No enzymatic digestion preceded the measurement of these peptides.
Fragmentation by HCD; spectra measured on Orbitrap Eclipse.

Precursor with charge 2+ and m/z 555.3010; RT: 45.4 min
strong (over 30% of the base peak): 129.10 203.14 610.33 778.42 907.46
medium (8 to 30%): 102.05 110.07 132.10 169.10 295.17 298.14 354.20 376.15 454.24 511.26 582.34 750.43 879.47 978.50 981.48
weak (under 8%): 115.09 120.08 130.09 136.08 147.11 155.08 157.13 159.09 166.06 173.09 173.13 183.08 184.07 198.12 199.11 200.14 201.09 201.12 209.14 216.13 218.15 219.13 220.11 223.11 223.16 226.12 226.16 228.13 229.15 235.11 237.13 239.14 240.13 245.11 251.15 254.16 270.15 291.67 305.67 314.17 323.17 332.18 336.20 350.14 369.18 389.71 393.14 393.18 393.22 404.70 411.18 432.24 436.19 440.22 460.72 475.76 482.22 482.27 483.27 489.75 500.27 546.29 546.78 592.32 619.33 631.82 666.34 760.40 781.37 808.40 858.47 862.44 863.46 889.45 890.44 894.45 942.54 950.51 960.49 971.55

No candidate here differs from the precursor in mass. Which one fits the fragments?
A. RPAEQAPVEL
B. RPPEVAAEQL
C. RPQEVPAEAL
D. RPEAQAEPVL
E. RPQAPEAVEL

RPQEVPAEAL, candidate C. Matching the b and y ions to the spectrum gives 5 for A, 4 for B, 15 for C, 6 for D and 4 for E.

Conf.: very strong, 99%
Ions assigned:
mz,ion
102.05,imm E
132.10,y1
169.10,int(PA)
173.09,int(AE-28)
183.08,int(AE-18)
198.12,int(PQ-28)
201.09,int(AE)
203.14,y2
226.12,int(PQ)
237.13,b2-17
254.16,b2
298.14,int(PAE)
305.67,b5^2
314.17,y3-18
332.18,y3
354.20,b6^2
369.18,int(PAEA)
389.71,b7^2
454.24,b8^2
482.27,y5-18
483.27,a4
489.75,b9^2
500.27,y5
511.26,b4
546.78,precursor-17^2
582.34,a5
592.32,b5-18
610.33,b5
750.43,a7
760.40,b7-18
778.42,b7
879.47,a8
889.45,b8-18
890.44,b8-17
907.46,b8
950.51,a9
960.49,b9-18
978.50,b9